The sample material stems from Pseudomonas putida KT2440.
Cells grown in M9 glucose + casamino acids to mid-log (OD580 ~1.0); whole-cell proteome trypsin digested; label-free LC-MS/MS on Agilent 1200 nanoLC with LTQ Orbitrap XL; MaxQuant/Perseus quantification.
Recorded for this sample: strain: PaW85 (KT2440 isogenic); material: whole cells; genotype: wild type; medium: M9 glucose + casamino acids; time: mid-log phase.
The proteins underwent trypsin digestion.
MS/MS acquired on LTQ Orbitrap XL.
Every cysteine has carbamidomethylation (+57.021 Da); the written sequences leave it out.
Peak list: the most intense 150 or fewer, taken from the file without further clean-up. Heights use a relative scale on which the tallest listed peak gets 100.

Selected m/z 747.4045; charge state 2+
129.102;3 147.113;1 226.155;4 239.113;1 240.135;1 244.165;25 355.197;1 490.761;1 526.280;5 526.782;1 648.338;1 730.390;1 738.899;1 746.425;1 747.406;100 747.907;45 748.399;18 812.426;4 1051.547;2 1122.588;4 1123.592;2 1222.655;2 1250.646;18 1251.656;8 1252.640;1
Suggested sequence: VRQVEEAPAAAQPK
Confidence in the match: high
Mods: none
Elemental formula: C64H108N20O21
Calculated mass: 1492.7998 Da
Mass error: -3.6 ppm
Share of listed intensity explained: 91%
Backbone bonds with an ion: 6 of 13
Fragment annotation: parent^2 747.406, parent^2 isotope 747.907, y2 244.165, b12 1250.646, b12 isotope 1251.656, b10^2 526.280, b11 1122.588, b7 812.426, y2-H2O 226.155, y1-H2O 129.102, a12 1222.655, b10 1051.547, b11 isotope 1123.592, int APA 240.135, y3-NH3 355.197, b9^2 490.761, y1 147.113, parent-NH3^2 738.899, b10^2 isotope 526.782